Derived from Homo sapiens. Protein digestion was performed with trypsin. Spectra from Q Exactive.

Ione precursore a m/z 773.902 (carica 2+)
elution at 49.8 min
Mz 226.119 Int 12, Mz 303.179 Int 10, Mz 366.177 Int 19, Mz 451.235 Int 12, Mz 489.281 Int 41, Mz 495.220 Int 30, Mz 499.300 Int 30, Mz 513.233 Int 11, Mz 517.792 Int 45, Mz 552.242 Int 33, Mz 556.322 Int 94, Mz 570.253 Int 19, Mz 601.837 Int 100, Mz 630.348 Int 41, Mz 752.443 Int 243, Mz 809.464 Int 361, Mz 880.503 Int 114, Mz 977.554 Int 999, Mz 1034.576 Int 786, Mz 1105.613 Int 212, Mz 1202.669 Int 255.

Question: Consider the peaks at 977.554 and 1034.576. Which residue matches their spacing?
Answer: Gap 57.022: glycine (G), residue mass 57.021.

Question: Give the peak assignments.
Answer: 303.18 -> y3 +GAR, 499.30 -> y5 +PV, 556.32 -> y6 +G, 752.44 -> y8 +PV, 809.46 -> y9 +G, 880.50 -> y10 +A, 977.55 -> y11 +P, 489.28 -> y11++, 1034.58 -> y12 +G, 517.79 -> y12++, 1105.61 -> y13 +A, 1202.67 -> y14 +P, 601.84 -> y14++, 630.35 -> y15++ +G, 513.23 -> b6, 570.25 -> b7 +G, 495.22 -> b6-H2O, 552.24 -> b7-H2O, 226.12 -> internal-GPA

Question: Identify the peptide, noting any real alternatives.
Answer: GETGPAGPAGPVGPVGAR, very high, 99%

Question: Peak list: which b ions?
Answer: b6 and b7.

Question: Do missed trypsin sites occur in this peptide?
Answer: No.

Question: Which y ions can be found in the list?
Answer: y3, y5, y6, y8, y9, y10, y11, y12, y13, y14 and y15.

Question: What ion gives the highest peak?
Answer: The peak at m/z 977.554 comes from y11, that is, the last 11 residues (PAGPVGPVGAR), charge 1+.